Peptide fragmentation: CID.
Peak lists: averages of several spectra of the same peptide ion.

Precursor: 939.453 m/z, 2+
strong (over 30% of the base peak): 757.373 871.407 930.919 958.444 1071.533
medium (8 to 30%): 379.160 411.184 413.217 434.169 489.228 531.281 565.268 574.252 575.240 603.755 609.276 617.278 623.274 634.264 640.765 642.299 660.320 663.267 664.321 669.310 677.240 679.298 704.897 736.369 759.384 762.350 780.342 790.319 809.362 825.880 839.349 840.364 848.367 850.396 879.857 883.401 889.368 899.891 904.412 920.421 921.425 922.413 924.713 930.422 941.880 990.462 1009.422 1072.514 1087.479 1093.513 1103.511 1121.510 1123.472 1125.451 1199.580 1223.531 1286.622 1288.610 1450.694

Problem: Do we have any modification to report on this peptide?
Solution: No, there is none to report.

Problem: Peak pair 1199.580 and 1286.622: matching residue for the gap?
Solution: The match is serine (S): gap 87.042, residue mass 87.032.

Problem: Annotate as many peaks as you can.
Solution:
379.160	int YSQ
411.184	b4-H2O
531.281	y4
574.252	b5-H2O
575.240	b5-NH3
642.299	y5-H2O
660.320	y5
679.298	b6
757.373	y6
790.319	b7-NH3
825.880	y14++
871.407	y7
920.421	b8
930.422	precursor-H2O++
930.919	precursor-NH3++
958.444	y8
1071.533	y9
1093.513	a10
1103.511	b10-H2O
1121.510	b10
1199.580	y10
1286.622	y11

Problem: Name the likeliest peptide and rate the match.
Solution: INSNYSQLSNPEDQLR
Posterior probability: 99%

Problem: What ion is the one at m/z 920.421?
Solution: The annotation at m/z 920.421 is b8, which stands for the first 8 residues (INSNYSQL), charge 1+.

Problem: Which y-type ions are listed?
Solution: y4, y5, y6, y7, y8, y9, y10, y11 and y14.

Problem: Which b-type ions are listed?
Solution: b6, b8 and b10.